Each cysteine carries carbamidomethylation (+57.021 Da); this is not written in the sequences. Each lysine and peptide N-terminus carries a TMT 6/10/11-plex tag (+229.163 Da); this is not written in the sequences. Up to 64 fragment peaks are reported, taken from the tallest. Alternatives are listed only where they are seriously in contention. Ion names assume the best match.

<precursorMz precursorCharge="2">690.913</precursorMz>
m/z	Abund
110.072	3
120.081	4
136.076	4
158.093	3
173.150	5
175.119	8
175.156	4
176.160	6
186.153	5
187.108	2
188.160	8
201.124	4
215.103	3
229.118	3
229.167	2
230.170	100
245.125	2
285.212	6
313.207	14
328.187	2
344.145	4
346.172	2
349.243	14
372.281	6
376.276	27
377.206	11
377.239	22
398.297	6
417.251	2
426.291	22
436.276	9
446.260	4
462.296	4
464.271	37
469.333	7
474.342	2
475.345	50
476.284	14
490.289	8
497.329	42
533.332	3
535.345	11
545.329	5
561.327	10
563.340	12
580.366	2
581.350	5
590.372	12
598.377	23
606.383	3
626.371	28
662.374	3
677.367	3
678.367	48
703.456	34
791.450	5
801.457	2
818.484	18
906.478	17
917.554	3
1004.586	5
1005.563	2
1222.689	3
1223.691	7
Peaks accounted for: immonium F 120.081; int. SV 187.108; int. N(+0.98)L-CO 201.124; int. VN(+0.98) 215.103; int. N(+0.98)L 229.118; whole tag 230.170; int. VN(+0.98)L 328.187; int. N(+0.98)LD 344.145; a1 349.243; y1 376.276; b1 377.239; a2 436.276; b2-H2O 446.260; b2 464.271; y2 475.345; a3 535.345; b3-H2O 545.329; b3 563.340; y3 590.372; b4 678.367; y4 703.456; b5 791.450; y5-NH3 801.457; y5 818.484; b6 906.478; y6 917.554; y7 1004.586
Top hit: FSVN(+0.98)LDVK
How sure: very strong
Monoisotopic mass: 1379.8066 Da
Backbone bonds with an ion: 7 of 7

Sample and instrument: The material is from Mus musculus. The sample: material: skeletal muscle. Proteolytic enzyme: trypsin. Data were collected on Q Exactive HF.